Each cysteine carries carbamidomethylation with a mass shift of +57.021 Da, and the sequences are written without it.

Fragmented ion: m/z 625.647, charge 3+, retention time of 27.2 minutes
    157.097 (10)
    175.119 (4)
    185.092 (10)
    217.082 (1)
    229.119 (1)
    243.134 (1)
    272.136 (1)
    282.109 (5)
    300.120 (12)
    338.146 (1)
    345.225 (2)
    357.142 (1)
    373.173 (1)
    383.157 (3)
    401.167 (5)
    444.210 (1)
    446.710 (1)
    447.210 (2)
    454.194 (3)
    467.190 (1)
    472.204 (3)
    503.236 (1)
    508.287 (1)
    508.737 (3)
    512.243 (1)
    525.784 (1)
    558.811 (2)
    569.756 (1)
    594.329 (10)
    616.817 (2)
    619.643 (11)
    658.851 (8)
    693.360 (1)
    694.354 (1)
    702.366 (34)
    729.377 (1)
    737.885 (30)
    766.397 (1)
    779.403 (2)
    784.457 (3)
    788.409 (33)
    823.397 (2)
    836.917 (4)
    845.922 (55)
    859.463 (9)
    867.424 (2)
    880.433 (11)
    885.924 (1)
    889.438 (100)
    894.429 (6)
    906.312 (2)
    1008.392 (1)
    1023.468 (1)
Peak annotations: 889.438 -> y17++, 845.922 -> y16++, 702.366 -> y13++, 788.409 -> y15++, 737.885 -> y14++, 300.120 -> b3+, 880.433 -> y17-H2O++, 619.643 -> parent-H2O+++, 185.092 -> b2+, 157.097 -> a2+, 594.329 -> y11++, 859.463 -> y8+, 658.851 -> y12++, 401.167 -> b4+, 282.109 -> b3-H2O+, 175.119 -> y1+, 836.917 -> y16-H2O++, 472.204 -> b5+, 383.157 -> b4-H2O+, 508.737 -> b10++, 454.194 -> b5-H2O+, 558.811 -> y10++, 779.403 -> y15-H2O++, 693.360 -> y13-H2O++, 444.210 -> a5+, 373.173 -> a4+, 217.082 -> int DT, 729.377 -> y14-NH3++, 508.287 -> y9++, 272.136 -> y2-NH3+
Leading candidate: PSDTASEATRPATSTLNR
Conf.: very high, 99%
Mods: none | Share of listed intensity explained: 91% | Backbone bonds with an ion: 11 of 17 | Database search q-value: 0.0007 | Observed mass: 1873.919 Da | Order not shown by the fragments: P11-N17

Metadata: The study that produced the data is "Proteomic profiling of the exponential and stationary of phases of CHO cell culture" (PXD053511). organism=Cricetulus griseus. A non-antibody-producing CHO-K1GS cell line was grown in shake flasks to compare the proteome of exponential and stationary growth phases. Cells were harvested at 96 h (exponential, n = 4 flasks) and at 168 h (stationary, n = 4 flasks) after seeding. Recorded for this sample: strain: CHO-K1GS (non-antibody producing); material: cell pellet; medium: CD FortiCHO with 4 mM L-glutamine; treatment: cycloheximide before harvest; dose: 100 µg/ml for 5 min; time: 96 h (exponential phase). The proteins underwent trypsin digestion. Instrument: Orbitrap Eclipse (fragmentation by HCD).